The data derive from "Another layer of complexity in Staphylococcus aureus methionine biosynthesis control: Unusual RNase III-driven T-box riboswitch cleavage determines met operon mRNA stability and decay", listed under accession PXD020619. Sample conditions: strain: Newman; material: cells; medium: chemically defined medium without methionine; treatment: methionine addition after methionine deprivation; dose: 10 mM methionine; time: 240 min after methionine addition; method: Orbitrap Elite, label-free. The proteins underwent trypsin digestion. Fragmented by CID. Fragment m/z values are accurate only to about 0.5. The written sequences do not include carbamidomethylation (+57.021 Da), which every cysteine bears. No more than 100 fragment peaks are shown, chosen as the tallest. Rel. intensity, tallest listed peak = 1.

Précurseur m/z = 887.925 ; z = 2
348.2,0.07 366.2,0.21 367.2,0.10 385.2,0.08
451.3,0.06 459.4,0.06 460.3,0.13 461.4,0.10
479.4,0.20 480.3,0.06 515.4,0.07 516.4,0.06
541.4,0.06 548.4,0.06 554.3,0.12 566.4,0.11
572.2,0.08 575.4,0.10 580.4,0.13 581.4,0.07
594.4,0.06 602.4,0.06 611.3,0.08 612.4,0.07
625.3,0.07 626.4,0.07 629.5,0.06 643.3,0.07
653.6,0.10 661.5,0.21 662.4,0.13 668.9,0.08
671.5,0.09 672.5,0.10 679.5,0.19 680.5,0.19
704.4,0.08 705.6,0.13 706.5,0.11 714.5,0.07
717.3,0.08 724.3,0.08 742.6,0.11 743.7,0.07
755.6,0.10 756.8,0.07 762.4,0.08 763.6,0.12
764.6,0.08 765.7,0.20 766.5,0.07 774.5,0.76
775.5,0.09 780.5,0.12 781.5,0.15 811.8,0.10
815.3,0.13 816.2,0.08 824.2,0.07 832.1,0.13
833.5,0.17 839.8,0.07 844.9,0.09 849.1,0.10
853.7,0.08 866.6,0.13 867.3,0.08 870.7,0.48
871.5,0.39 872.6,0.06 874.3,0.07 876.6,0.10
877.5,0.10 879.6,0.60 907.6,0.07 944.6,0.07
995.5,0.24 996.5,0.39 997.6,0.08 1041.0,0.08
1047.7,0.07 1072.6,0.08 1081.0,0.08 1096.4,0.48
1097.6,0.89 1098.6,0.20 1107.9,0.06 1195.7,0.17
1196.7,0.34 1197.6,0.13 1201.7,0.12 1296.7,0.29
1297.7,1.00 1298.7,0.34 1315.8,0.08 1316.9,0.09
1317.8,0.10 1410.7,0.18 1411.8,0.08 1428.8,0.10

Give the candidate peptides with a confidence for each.
1) LDHITVTYQEDGNNR - 99%

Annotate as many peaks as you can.
m/z 348.2: b3-H2O
m/z 366.2: b3
m/z 385.2: y3-H2O
m/z 451.3: a4
m/z 460.3: y4
m/z 479.4: b4
m/z 480.3: b4 13C
m/z 575.4: y5
m/z 580.4: b5
m/z 661.5: b6-H2O
m/z 679.5: b6
m/z 704.4: y6
m/z 705.6: y12++
m/z 780.5: b7
m/z 995.5: y8
m/z 1096.4: y9
m/z 1195.7: y10
m/z 1296.7: y11
m/z 1297.7: b11-H2O
m/z 1298.7: b11-H2O 13C
m/z 1315.8: b11

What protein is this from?
ABC transporter, substrate-binding protein (NWMN_0173, A0A0H3KDN6), residues 200 to 214.